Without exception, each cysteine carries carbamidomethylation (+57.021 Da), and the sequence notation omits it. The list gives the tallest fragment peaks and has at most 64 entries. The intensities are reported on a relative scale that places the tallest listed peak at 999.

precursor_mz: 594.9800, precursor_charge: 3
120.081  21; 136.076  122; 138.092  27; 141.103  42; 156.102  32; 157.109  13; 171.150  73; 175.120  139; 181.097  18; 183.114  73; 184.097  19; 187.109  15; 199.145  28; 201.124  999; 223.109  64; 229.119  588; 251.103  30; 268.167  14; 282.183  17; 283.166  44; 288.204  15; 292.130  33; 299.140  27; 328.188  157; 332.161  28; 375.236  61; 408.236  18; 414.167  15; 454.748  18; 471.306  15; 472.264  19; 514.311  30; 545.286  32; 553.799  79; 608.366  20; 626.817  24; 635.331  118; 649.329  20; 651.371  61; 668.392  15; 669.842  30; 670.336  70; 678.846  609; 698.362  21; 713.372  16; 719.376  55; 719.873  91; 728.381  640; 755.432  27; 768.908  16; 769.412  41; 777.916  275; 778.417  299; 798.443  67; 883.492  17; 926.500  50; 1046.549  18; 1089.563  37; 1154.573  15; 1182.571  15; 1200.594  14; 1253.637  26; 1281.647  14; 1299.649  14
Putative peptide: DLVVSYYQFHRSLR [90%]
Mods: none; Chemical formula: C82H123N23O22; Theoretical neutral mass: 1781.9213 Da; Cleavages seen: 11 of 13; Organism: Homo sapiens
Ion assignments:
120.081,imm F
136.076,imm Y
157.109,y1-H2O
171.150,int VV-CO
175.120,y1
187.109,int VS
199.145,int VV
201.124,a2
223.109,int SY-CO
229.119,b2
251.103,int SY
288.204,y2
292.130,int YQ
328.188,b3
375.236,y3
408.236,y6++
414.167,int SYY
472.264,y7++
514.311,y4-NH3
545.286,y8-NH3++
553.799,y8++
626.817,y9-NH3++
635.331,y9++
651.371,y5-NH3
668.392,y5
669.842,y10-H2O++
670.336,y10-NH3++
678.846,y10++
719.376,y11-H2O++
719.873,y11-NH3++
728.381,y11++
768.908,y12-H2O++
777.916,y12++
778.417,y12++ 13C
798.443,y6-NH3
926.500,y7-NH3
1089.563,y8-NH3

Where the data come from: Species of origin: Homo sapiens. Digested with trypsin. The method of fragmentation was HCD.